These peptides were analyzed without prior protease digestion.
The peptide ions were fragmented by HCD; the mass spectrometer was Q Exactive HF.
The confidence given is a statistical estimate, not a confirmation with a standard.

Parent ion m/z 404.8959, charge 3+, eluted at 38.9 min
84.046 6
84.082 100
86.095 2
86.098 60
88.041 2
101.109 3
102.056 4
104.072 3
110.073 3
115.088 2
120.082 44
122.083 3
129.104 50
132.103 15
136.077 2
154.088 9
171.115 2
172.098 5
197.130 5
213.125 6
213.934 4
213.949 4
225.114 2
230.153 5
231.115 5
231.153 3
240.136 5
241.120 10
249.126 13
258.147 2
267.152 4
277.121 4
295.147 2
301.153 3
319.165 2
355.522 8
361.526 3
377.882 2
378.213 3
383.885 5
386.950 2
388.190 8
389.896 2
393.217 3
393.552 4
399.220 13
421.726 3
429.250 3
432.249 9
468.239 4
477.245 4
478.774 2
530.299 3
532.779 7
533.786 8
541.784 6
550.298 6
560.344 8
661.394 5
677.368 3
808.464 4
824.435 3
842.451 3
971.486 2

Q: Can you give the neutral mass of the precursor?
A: The expression (m/z − 1.00728) × 3 evaluates to 1211.666 Da.

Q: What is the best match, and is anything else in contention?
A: KEFFTKKGDL [99%]

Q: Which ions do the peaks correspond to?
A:
y1	132.103
y4	432.249
y5	560.344
y6	661.394
y7	808.464
b2	258.147
y9-H2O^2	533.786
b2-H2O	240.136
b2-NH3	241.120
b3-NH3	388.190
b9-NH3^2	532.779
a1	101.109
a2	230.153
parent-NH3^3	399.220
internal KGD	301.153
internal KKGD	429.250
E-H2O immonium	84.046
K-NH3 immonium	84.082
L/I immonium	86.098
D immonium	88.041
E immonium	102.056
F immonium	120.082